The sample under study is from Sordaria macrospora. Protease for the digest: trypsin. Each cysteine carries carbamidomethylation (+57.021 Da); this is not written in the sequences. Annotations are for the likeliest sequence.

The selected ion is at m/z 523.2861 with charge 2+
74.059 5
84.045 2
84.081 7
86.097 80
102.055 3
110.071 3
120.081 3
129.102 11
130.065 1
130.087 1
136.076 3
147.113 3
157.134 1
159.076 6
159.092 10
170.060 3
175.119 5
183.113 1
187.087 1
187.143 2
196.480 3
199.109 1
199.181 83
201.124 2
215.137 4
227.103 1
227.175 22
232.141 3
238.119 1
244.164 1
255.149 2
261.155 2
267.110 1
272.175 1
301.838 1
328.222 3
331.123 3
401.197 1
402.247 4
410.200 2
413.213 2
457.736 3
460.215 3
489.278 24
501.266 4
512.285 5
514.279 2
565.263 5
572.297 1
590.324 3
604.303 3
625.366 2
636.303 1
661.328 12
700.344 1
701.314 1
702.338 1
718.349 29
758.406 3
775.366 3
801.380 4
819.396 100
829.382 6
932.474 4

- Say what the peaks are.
  175.12 y_1; 232.14 y_2; 402.25 y_4; 489.28 y_5; 604.30 y_6; 661.33 y_7; 718.35 y_8; 819.40 y_9; 410.20 y_9++; 932.47 y_10; 227.18 b_2; 328.22 b_3; 700.34 y_8-H2O; 701.31 y_8-NH3; 801.38 y_9-H2O; 401.20 y_9-H2O++; 457.74 y_10-H2O++; 199.18 a_2; 514.28 precursor-H2O++; 159.08 internal TG; 187.14 internal IT-CO; 215.14 internal IT; 331.12 internal TGGD; 74.06 immonium T; 86.10 immonium L/I

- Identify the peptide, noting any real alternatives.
  LITGGDSGIGR
Reliability: firm, 99%

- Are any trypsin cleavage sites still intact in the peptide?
  It has none.